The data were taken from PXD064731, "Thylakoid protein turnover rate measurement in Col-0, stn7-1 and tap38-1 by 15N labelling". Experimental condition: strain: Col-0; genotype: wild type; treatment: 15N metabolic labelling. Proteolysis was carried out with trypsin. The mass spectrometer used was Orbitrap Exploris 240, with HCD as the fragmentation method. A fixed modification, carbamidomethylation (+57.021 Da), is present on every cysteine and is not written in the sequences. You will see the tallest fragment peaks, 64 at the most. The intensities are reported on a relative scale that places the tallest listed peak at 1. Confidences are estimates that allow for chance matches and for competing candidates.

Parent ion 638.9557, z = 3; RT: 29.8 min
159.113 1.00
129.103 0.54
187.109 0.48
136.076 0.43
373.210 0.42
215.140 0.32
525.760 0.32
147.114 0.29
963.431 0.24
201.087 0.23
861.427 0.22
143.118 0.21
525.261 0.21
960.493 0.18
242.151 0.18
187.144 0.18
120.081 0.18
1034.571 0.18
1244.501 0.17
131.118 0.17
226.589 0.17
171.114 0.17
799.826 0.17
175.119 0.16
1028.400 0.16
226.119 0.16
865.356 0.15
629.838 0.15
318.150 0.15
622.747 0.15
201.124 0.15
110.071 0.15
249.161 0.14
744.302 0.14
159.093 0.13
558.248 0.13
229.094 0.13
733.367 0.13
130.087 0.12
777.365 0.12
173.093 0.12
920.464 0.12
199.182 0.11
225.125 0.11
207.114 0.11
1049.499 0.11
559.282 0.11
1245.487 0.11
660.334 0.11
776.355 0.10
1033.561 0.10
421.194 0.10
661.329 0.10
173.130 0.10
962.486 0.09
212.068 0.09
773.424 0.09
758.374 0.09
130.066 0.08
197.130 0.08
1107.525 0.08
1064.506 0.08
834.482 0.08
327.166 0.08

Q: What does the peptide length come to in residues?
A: Number of residues: 16.

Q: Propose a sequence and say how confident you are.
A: SVLQGSVSEYCFHNCK
Confidence: 99%
Also possible: none

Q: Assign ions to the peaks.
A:
110.071  imm(H)
120.081  imm(F)
129.103  y1-H2O
130.087  y1-NH3
136.076  imm(Y)
147.114  y1
159.113  a2
187.109  b2
421.194  y3
558.248  y4
622.747  y9++
744.302  y12++
799.826  y13-NH3++
865.356  y6
1028.400  y7
1244.501  y9
Apparently also in the isolation window: NNEM(+15.99)LTWPEK/2 at m/z 639.30, with b2 229.094, y3 373.210, y5 660.334, y6 773.424, y7 920.464, y8 1049.499